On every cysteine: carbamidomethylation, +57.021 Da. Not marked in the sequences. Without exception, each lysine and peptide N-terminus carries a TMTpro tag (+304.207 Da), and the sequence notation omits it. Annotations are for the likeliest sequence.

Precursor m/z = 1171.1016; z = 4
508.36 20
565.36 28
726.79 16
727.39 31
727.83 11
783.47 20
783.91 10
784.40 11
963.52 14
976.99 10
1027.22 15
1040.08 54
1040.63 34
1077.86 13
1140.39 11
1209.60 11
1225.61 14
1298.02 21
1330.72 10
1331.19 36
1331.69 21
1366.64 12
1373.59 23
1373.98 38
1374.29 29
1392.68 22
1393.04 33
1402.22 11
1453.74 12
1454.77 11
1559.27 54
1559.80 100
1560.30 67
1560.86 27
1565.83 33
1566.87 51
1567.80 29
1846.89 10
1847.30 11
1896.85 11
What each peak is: 508.36 is y2, 565.36 is y3, 783.47 is b10 2+, 963.52 is b5, 1209.60 is b7, 1559.27 is y28 2+, 1565.83 is b10
Putative peptide: WIETEFVNEIPAFAAPAADAETDEEPGRETVVVEVGGK
Posterior probability: 0.60
Other contenders: none of these (prob. 0.40)
Precursor neutral mass: 4680.377 Da

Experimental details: The material is from Streptomyces formicae. Conditions of this sample: material: whole-cell biomass; medium: SFM agar; time: 5 days growth. Enzyme used for proteolysis: trypsin. The spectra come from Orbitrap Eclipse, and fragmentation was by CID. Fragment masses are of low resolution, good to about 0.5 m/z.